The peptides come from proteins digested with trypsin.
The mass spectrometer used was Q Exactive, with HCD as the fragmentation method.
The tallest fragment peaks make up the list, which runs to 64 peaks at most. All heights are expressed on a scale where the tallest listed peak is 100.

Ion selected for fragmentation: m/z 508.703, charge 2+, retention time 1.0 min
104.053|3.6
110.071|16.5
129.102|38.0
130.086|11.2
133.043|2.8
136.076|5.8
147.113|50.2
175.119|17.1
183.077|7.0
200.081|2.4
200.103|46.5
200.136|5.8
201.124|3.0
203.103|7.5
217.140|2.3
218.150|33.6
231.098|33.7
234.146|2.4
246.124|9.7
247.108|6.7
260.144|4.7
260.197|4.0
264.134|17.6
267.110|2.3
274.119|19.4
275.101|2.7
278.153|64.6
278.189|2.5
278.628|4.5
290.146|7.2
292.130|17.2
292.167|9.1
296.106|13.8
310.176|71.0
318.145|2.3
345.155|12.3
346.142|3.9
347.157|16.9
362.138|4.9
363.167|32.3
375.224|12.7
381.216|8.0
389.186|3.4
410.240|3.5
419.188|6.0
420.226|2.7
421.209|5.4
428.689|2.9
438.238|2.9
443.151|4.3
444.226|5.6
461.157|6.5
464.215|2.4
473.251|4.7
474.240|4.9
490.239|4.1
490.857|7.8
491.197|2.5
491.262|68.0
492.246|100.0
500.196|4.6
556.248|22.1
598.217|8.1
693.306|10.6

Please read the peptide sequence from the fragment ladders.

For precursor m/z 508.703 and charge 2+: neutral mass 1015.391 Da.

y ions, from the C-terminus, starting at water plus a proton (19.018):
y1 175.119: +156.101 = R
y2 290.146: +115.027 = D
y3 419.188: +129.042 = E
y4 556.248: +137.060 = H
y5 693.306: +137.058 = H
Final y -> MH+: 323.09 = a gap, perhaps C(+57.02) + Y

b ions in order from the N-terminus, measured from a proton (1.007):
b ion 461.157: +460.150 = a gap, left open
b ion 598.217: +137.060 = H
From the end of the b ladder to the whole peptide (MH+, less water): 400.17 = a gap, left open

Putting the steps together: {323.09}HHEDR. This is not a full sequence.

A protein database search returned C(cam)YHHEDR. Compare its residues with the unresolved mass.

- C(cam)Y: calculated 323.094, observed 323.09
Peptide mass: 1015.393 Da (calculated).

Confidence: 0.99
Assignments: {"175.119": "y1+", "290.146": "y2+", "419.188": "y3+", "556.248": "y4+", "278.628": "y4++", "693.306": "y5+", "347.157": "y5++", "428.689": "y6++", "461.157": "b3+", "598.217": "b4+", "443.151": "b3-H2O+", "133.043": "a1+", "296.106": "a2+", "500.196": "parent-NH3++", "110.071": "immonium H", "136.076": "immonium Y"}